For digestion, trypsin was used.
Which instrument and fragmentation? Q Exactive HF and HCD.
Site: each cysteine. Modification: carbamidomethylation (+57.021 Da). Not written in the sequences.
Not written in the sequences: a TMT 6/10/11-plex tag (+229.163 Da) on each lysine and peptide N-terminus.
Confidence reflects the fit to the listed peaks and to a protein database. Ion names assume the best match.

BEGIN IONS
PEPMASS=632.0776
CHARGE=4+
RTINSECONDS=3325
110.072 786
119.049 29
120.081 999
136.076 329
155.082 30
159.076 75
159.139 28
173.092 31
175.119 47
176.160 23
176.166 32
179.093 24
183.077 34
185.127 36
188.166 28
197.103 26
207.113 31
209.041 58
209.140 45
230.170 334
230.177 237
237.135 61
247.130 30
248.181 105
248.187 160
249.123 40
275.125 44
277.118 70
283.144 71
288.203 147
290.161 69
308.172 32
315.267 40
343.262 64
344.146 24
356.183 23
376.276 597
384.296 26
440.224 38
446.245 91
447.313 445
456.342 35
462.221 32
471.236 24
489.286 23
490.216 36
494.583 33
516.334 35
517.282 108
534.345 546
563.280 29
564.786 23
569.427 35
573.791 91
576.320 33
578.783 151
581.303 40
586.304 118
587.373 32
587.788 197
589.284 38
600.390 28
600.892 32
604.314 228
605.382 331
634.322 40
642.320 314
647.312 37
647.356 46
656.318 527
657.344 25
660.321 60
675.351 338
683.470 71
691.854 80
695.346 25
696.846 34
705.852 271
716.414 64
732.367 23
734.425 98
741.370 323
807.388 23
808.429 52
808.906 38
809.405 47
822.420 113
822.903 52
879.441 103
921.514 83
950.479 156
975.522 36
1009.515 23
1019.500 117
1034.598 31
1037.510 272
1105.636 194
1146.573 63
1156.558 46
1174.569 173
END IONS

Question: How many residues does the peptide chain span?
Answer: Length: 20 residues.

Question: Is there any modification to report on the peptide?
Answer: No modification to report.

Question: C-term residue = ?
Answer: K, lysine.

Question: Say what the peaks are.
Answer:
m/z 376.28: y1 +K
m/z 447.31: y2 +A
m/z 534.35: y3 +S
m/z 605.38: y4 +A
m/z 734.43: y5 +E
m/z 446.25: b2 +SE
m/z 517.28: b3 +A
m/z 604.31: b4 +S
m/z 675.35: b5 +A
m/z 822.42: b6 +F
m/z 879.44: b7 +G
m/z 950.48: b8 +A
m/z 1037.51: b9 +S
m/z 1174.57: b10 +H
m/z 587.79: b10++
m/z 656.32: b11++ +H
m/z 705.85: b12++ +V
m/z 741.37: b13++ +A
m/z 494.58: b13+++
m/z 822.90: b14++ +Y
m/z 516.33: y3-H2O
m/z 587.37: y4-H2O
m/z 716.41: y5-H2O
m/z 586.30: b4-H2O
m/z 657.34: b5-H2O
m/z 1019.50: b9-H2O
m/z 1156.56: b10-H2O
m/z 578.78: b10-H2O++
m/z 647.31: b11-H2O++
m/z 696.85: b12-H2O++
m/z 732.37: b13-H2O++
m/z 489.29: a3
m/z 576.32: a4
m/z 647.36: a5
m/z 1009.52: a9
m/z 1146.57: a10
m/z 159.08: AS internal
m/z 209.14: HV-CO internal
m/z 237.14: HV internal
m/z 247.13: HH-CO internal
m/z 249.12: FE-CO internal
m/z 275.13: HH internal
m/z 277.12: FE internal
m/z 308.17: HVA internal
m/z 471.24: HVAY internal
m/z 110.07: immonium H
m/z 120.08: immonium F
m/z 136.08: immonium Y
m/z 230.17: intact tag

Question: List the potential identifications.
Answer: SEASAFGASHHVAYFEASAK [99%]

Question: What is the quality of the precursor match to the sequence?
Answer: Expected m/z 632.0761; deviation +2.4 ppm.

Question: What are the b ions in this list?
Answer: b2, b3, b4, b5, b6, b7, b8, b9, b10, b11, b12, b13 and b14.

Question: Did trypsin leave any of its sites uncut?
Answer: No missed sites.

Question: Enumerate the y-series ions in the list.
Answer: y1, y2, y3, y4 and y5.